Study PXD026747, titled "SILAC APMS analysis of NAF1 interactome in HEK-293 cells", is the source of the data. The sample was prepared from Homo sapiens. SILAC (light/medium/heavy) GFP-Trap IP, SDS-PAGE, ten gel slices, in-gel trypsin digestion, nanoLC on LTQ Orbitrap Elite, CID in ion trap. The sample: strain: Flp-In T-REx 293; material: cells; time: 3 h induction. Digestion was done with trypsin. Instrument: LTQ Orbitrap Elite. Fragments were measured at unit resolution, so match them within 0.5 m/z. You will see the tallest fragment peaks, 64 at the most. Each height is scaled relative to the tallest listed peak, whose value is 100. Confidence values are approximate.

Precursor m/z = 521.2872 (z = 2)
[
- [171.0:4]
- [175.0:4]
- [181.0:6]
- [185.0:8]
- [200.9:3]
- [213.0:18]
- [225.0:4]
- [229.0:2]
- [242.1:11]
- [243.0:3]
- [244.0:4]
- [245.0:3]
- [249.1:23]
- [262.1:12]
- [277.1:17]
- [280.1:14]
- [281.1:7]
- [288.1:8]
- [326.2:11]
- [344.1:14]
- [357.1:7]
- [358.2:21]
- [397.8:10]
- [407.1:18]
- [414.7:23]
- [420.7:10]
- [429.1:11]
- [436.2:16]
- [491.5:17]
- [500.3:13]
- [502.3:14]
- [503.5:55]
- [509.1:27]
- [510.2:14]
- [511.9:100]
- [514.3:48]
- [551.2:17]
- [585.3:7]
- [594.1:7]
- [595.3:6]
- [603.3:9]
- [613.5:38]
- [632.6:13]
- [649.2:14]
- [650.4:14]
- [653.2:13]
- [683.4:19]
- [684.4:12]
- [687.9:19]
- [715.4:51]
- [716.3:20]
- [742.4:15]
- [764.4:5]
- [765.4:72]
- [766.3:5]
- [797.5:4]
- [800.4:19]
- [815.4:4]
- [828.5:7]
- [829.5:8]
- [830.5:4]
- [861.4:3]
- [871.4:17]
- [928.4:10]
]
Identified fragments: 344.1: y2 +YR[Label:13C(6)], 514.3: y4 +GI, 613.5: y5 +V, 742.4: y6 +E, 871.4: y7 +E, 171.0: b2 +GI, 429.1: b4 +EE, 585.3: b6 +VG, 861.4: b8 +IY, 326.2: y2-H2O, 500.3: a5, 511.9: precursor-H2O²⁺
Candidate: GIEEVGIYR[Label:13C(6)], probability 99%
Modifications: a heavy SILAC label on R9
Precursor error: +0.1 ppm
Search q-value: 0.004
Order taken from the database: G1-I2